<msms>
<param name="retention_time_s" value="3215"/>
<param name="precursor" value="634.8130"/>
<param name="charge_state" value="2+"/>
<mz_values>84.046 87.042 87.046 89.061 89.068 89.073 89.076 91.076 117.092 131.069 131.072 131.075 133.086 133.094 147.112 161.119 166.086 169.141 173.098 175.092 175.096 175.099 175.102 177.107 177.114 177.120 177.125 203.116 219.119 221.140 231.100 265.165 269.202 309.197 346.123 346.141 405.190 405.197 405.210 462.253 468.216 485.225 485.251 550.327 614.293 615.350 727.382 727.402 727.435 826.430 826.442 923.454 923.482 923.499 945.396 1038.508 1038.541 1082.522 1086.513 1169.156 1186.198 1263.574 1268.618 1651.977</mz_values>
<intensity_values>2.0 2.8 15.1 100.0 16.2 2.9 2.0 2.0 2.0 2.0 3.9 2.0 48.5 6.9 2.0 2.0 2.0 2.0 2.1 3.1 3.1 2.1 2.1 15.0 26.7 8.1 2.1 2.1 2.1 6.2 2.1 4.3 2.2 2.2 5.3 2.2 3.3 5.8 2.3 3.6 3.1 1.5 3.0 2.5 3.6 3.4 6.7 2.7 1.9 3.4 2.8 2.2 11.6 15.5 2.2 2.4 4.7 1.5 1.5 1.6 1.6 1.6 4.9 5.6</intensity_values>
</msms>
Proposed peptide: TEDPVLERYF [0.90]
Modifications: none | Chemical formula: C58H85N13O19 | Calculated monoisotopic mass: 1267.6085 Da | Mass error: +2.3 ppm | Intensity explained: 15% | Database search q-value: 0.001 | Order taken from the database: T1-E2, R8-Y9
Assigned peaks: y1 166.086 | y3 485.251 | y4 614.293 | y5 727.382 | y6 826.442 | y7 923.499 | y7^2+ 462.253 | y8 1038.541 | b2 231.100 | b3 346.123 | y3-NH3 468.216 | y6-NH3^2+ 405.210 | b8-NH3 923.454 | b9-NH3 1086.513 | p 1268.618

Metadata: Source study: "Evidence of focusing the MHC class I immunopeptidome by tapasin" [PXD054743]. The sample was prepared from Homo sapiens. Recorded for this sample: strain: LCL 721.220; material: B-lymphoblast cell line; genotype: HLA-B*44:05 with tapasin; extract: MHC class I immunoaffinity purified peptides, acid eluted; fraction: 6. Digestion enzyme: none used. Measurements were performed with TripleTOF 5600 as the instrument.